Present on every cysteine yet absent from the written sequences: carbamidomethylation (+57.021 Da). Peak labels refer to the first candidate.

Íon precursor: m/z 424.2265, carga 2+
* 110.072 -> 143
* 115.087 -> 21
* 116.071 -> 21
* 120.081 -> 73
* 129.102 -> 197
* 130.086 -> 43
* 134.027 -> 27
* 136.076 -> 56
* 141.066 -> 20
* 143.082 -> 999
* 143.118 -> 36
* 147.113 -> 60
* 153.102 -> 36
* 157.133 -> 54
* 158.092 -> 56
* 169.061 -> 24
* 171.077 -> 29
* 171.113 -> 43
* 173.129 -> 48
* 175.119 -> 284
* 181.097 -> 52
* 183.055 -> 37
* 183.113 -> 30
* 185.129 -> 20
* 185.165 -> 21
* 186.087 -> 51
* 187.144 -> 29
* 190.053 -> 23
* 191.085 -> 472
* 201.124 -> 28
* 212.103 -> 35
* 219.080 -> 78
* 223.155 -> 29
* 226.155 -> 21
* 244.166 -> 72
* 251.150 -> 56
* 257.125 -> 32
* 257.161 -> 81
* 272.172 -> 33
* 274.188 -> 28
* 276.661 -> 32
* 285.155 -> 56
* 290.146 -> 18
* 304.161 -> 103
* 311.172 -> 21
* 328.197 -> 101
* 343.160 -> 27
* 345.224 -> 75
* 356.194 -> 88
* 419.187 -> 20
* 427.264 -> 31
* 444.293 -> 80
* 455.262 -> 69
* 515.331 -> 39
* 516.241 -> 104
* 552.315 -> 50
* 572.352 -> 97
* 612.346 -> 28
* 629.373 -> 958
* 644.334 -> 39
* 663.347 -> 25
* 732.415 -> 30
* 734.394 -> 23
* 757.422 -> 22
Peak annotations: 175.12 [y1 +R], 274.19 [y2 +V], 345.22 [y3 +A], 444.29 [y4 +V], 515.33 [y5 +A], 572.35 [y6 +G], 629.37 [y7 +G], 219.08 [b2 +SM], 158.09 [y1-NH3], 257.16 [y2-NH3], 328.20 [y3-NH3], 427.26 [y4-NH3], 612.35 [y7-NH3], 191.09 [a2], 143.12 [internal AV-CO], 171.11 [internal AV], 186.09 [internal GGA], 285.16 [internal GGAV]
Peptide matches:
1. SMGGAVAVR - secure
Chemical formula: C34H62N12O11S
Error: +0.3 ppm
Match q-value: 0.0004
Observed mass: 846.438 Da
Specificity: one end was not made by the enzyme
Residues whose order the peaks leave open: S1-M2

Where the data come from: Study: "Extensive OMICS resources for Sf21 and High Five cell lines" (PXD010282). Species in the dataset: Spodoptera frugiperda and Trichoplusia ni. The sample: strain: Sf21; material: cells; extract: tryptic peptides, high pH reversed-phase prefractionated; method: MaxQuant Andromeda peak list, HCD FTMS. Digestion was done with trypsin. The peak lists were processed by MaxQuant, which moves fragments of known charge to their 1+ m/z.